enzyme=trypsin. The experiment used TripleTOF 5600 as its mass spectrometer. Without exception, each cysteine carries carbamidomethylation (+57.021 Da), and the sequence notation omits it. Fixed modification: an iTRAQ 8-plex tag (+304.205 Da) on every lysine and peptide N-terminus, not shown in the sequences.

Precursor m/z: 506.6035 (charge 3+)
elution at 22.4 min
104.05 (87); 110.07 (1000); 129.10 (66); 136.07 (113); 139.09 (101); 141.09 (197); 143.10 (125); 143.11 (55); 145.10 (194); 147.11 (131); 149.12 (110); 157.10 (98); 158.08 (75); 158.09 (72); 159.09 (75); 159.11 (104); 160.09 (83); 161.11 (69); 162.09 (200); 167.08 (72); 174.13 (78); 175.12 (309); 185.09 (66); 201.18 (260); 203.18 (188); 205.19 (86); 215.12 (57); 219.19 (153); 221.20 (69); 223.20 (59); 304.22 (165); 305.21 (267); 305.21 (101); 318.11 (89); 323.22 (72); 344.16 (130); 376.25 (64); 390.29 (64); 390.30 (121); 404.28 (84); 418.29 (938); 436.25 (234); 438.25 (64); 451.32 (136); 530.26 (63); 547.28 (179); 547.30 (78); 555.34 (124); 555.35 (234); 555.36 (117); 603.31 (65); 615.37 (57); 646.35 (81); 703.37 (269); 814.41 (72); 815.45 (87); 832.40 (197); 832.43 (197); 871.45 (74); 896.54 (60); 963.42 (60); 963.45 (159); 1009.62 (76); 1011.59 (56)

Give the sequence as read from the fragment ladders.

The neutral mass of the precursor (m/z 506.6035, 3+) is 1516.789 Da.

y ions: C-terminus first, starting mass water plus a proton (19.018):
y1 175.12: +156.10 = R
y(n) 547.28: +372.16 = maybe W + W
y(n) 646.35: +99.07 = V
y(n) 703.37: +57.02 = G
y(n) 832.43: +129.06 = E
y(n) 963.45: +131.02 = M
Spacing between the final y ion and MH+: 554.35 = a gap that could be H + L/I, after taking off the terminal +304.21

Here is the b series, read from the N-terminus and starting from a proton (1.007):
b1 418.29: +417.28 = L/I with the terminal +304.21
b2 555.36: +137.07 = H
b4 815.45: +260.09 = a gap that could be E + M

These steps get as far as LHMEGV<gap 372.16>R, leaving the gaps open. Mass does not tell L from I, so L stands for either.

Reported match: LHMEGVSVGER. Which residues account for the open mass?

372.16 Da is SVGE, whose residues add up to 372.164.
Peptide mass: 1516.797 Da (calculated).

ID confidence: 99%
Fragment ions: {"175.12": "y1", "547.28": "y5", "646.35": "y6", "703.37": "y7", "832.43": "y8", "963.45": "y9", "418.29": "b1", "555.36": "b2", "815.45": "b4", "158.09": "y1-NH3", "344.16": "y3-NH3", "530.26": "y5-NH3", "814.41": "y8-H2O", "390.30": "a1", "129.10": "internal GV-CO", "157.10": "internal GV", "318.11": "internal MEG", "104.05": "Imm-M", "110.07": "Imm-H", "305.21": "intact tag"}